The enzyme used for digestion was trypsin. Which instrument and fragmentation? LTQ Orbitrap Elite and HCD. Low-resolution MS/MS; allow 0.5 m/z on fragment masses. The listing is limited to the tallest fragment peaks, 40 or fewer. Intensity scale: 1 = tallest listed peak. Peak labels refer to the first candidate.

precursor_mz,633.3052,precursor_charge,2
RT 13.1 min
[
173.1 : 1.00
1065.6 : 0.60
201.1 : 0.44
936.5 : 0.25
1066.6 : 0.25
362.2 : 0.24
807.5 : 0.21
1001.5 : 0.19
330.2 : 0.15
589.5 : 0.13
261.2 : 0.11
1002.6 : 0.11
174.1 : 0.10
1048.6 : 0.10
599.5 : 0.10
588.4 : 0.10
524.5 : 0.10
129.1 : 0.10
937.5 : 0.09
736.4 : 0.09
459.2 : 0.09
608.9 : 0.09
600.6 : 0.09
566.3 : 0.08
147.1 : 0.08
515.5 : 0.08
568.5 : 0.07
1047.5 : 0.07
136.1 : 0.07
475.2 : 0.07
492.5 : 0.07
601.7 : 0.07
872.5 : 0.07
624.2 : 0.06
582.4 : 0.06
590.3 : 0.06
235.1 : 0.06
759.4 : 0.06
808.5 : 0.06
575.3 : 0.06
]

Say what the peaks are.
147.1 -> y1 +K, 261.2 -> y2 +N, 362.2 -> y3 +T, 475.2 -> y4 +I, 589.5 -> y5 +N, 736.4 -> y6 +M(+15.99), 807.5 -> y7 +A, 936.5 -> y8 +E, 1065.6 -> y9 +E, 201.1 -> b2 +TV, 330.2 -> b3 +E, 459.2 -> b4 +E, 129.1 -> y1-H2O, 1047.5 -> y9-H2O, 1048.6 -> y9-NH3, 524.5 -> y9-H2O++, 173.1 -> a2, 590.3 -> y5 isotope, 808.5 -> y7 isotope, 937.5 -> y8 isotope, 1066.6 -> y9 isotope

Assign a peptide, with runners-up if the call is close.
TVEEAM(+15.99)NITNK (99%)

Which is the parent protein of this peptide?
FeS cluster assembly scaffold protein NifU (Ccel_1931, B8I3D6, Ruminiclostridium cellulolyticum), residues 76 to 86.

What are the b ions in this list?
b2, b3 and b4.

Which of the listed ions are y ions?
y1, y2, y3, y4, y5, y6, y7, y8 and y9.

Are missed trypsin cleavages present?
No missed sites.